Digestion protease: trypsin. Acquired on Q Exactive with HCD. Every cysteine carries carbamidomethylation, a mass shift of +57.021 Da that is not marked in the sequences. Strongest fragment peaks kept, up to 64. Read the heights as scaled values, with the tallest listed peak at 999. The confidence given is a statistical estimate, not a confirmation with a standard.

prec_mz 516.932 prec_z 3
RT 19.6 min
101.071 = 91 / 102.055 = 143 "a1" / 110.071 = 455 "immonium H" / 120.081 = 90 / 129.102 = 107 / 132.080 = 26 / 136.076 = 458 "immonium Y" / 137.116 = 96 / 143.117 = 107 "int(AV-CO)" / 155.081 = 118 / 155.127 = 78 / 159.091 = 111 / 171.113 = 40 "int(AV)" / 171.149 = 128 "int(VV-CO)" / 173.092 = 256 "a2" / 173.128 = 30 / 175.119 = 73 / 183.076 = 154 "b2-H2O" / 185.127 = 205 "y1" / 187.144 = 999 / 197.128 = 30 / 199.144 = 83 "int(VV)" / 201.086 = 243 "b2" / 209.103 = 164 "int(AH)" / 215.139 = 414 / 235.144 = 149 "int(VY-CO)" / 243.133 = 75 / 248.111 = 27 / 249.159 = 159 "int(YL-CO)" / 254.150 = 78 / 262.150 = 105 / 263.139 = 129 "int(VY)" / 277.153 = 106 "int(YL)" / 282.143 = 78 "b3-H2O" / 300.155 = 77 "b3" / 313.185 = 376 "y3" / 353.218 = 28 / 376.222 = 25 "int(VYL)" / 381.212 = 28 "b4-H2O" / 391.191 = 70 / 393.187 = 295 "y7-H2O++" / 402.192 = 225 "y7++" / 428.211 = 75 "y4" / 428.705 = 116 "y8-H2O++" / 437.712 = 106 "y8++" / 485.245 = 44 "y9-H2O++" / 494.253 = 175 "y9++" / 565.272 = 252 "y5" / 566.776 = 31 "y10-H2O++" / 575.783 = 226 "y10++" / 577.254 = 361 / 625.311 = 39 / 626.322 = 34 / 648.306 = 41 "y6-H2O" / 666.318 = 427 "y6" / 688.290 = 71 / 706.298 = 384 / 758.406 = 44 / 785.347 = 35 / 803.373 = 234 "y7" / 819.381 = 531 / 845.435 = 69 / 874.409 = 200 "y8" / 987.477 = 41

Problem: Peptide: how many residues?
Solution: The peptide has 14 residues.

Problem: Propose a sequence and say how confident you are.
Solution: {"EAVVYLAHTHDGAR(+10.01)": "99%"}

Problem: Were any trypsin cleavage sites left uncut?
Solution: None.

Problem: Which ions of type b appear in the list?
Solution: b2 and b3.